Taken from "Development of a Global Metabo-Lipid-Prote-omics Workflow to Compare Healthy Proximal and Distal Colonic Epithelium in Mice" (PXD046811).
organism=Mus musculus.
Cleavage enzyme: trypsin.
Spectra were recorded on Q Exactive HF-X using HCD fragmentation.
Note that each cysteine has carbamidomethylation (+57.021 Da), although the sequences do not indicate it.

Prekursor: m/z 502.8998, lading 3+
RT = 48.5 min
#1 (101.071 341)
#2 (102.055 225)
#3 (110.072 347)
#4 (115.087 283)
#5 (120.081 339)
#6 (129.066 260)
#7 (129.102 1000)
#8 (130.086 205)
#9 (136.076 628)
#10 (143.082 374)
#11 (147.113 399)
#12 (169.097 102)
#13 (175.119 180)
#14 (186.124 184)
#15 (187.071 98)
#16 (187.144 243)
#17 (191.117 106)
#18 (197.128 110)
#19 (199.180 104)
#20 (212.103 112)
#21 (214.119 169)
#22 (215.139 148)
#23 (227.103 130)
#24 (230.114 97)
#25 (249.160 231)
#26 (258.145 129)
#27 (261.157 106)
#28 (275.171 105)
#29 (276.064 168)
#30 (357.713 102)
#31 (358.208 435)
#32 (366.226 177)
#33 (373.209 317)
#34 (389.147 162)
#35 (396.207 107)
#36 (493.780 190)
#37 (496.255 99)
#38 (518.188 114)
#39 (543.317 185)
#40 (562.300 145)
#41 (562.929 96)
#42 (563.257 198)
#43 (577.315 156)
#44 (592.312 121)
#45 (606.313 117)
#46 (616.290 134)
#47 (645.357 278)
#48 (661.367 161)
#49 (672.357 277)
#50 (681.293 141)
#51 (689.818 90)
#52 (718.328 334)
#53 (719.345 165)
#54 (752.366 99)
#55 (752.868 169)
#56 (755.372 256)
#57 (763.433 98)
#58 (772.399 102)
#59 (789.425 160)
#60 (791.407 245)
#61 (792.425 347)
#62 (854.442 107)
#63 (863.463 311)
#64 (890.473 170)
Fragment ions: 147.11 is y1 | 261.16 is y2 | 358.21 is y3 | 592.31 is y5 | 755.37 is y6 | 854.44 is y7 | 496.26 is y8(2+) | 689.82 is y11(2+) | 718.33 is y12(2+) | 129.07 is b2 | 129.10 is y1-H2O | 130.09 is y1-NH3 | 616.29 is y10-H2O(2+) | 101.07 is a2 | 230.11 is a3 | 102.06 is Imm-E | 110.07 is Imm-H | 120.08 is Imm-F | 136.08 is Imm-Y
Call: AGEEEHVYSFPNK [99%]
PTMs: none
Formula: C67H95N17O23
Precursor error: -0.7 ppm
Bonds covered: 9 of 12
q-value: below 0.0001
From protein: Paxillin (Pxn, Q8VI36)
Position in protein: 111-123
Species: Mus musculus
Residues whose order the peaks leave open: S9-F10